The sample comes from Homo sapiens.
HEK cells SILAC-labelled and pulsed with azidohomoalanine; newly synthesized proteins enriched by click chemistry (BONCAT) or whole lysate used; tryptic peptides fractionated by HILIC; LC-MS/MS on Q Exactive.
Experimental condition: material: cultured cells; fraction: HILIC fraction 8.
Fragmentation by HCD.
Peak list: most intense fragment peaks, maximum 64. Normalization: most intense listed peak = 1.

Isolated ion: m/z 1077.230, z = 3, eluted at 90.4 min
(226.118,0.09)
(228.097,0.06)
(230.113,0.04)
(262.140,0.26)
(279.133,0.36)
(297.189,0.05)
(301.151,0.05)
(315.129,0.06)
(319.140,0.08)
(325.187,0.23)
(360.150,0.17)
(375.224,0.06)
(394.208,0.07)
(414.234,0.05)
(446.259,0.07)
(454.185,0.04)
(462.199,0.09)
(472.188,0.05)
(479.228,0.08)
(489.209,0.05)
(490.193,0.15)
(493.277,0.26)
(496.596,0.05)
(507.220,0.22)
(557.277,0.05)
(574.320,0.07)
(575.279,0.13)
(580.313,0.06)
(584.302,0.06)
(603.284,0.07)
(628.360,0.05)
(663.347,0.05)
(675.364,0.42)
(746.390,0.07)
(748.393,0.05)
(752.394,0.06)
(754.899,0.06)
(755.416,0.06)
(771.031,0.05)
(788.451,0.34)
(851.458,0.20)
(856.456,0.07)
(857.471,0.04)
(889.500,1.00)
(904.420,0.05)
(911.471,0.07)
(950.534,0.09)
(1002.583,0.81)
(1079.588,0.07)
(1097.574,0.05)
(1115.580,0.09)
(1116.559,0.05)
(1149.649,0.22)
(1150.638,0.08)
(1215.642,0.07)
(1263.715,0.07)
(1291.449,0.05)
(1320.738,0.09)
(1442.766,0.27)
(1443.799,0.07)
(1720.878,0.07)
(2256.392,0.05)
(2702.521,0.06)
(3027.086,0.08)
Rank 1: (+42.01)-RANGHLLLNSEKMSKSTGNFLTLTQAIDK
Probability correct: 0.70
Alternatives: RANGHLLLNSEK(+42.01)MSKSTGNFLTLTQAIDK - 0.10; RANGHLLLNSEKMSK(+42.01)STGNFLTLTQAIDK - 0.05
These differ only in where the modification sits.
Taxon: Homo sapiens | Precursor neutral mass: 3228.668 Da
Ion assignments (first sequence):
int. TQ	230.113
y2	262.140
int. TQA	301.151
int. GNF	319.140
int. STGN	360.150
y3	375.224
int. LTQA	414.234
y4	446.259
y9-NH3²⁺	493.277
y5	574.320
y6	675.364
y14-NH3²⁺	746.390
y14²⁺	754.899
y7	788.451
y8	889.500
y9	1002.583
y10	1149.649